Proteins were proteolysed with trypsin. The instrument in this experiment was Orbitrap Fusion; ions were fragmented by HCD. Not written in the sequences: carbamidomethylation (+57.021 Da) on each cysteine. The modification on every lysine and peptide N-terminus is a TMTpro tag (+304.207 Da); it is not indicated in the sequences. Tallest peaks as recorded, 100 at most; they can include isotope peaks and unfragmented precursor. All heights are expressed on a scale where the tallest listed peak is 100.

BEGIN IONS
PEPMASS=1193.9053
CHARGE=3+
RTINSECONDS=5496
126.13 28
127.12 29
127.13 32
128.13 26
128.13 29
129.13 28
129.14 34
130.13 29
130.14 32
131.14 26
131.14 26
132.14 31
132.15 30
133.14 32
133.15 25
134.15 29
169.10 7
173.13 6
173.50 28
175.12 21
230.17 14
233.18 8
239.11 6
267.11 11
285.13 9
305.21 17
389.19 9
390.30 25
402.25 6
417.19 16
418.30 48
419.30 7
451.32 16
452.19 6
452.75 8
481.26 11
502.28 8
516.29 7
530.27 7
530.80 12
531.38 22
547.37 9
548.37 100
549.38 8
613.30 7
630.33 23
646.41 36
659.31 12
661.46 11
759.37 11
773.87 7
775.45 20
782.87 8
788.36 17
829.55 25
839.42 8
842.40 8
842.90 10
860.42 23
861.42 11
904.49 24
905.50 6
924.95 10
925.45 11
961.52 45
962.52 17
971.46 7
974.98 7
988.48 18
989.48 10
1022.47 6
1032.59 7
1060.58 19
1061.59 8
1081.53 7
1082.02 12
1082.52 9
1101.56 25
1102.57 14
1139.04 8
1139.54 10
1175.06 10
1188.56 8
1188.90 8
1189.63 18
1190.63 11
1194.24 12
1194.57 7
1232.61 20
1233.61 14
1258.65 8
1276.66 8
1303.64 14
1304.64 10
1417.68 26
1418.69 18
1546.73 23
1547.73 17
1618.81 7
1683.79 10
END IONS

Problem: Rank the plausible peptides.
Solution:
#1 IIDEEGVESINDMFHENAMLQTENNNLR (prob. 99%)

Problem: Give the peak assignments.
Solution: 175.12 [y1], 402.25 [y3], 516.29 [y4], 630.33 [y5], 759.37 [y6], 860.42 [y7], 988.48 [y8], 1101.56 [y9], 1232.61 [y10], 1303.64 [y11], 1417.68 [y12], 1546.73 [y13], 773.87 [y13++], 1683.79 [y14], 842.40 [y14++], 418.30 [b1], 531.38 [b2], 646.41 [b3], 775.45 [b4], 904.49 [b5], 961.52 [b6], 1060.58 [b7], 1189.63 [b8], 1276.66 [b9], 1618.81 [b12], 1082.02 [b16++], 1139.04 [b17++], 613.30 [y5-NH3], 971.46 [y8-NH3], 1258.65 [b9-H2O], 390.30 [a1], 1032.59 [a7], 239.11 [int HE-CO], 267.11 [int HE], 285.13 [int FH], 452.19 [int HENA], 305.21 [tag ion], 126.13 [reporter ion], 127.12 [reporter ion], 127.13 [reporter ion], 128.13 [reporter ion], 128.13 [reporter ion], 129.13 [reporter ion], 129.14 [reporter ion], 130.13 [reporter ion], 130.14 [reporter ion], 131.14 [reporter ion], 131.14 [reporter ion], 132.14 [reporter ion], 132.15 [reporter ion], 133.14 [reporter ion], 133.15 [reporter ion], 134.15 [reporter ion], 419.30 [b1 iso1], 842.90 [y14++ iso1], 861.42 [y7 iso1], 905.50 [b5 iso1], 962.52 [b6 iso1], 989.48 [y8 iso1], 1061.59 [b7 iso1], 1082.52 [b16++ iso1], 1102.57 [y9 iso1], 1139.54 [b17++ iso1], 1190.63 [b8 iso1], 1233.61 [y10 iso1], 1304.64 [y11 iso1], 1418.69 [y12 iso1], 1547.73 [y13 iso1]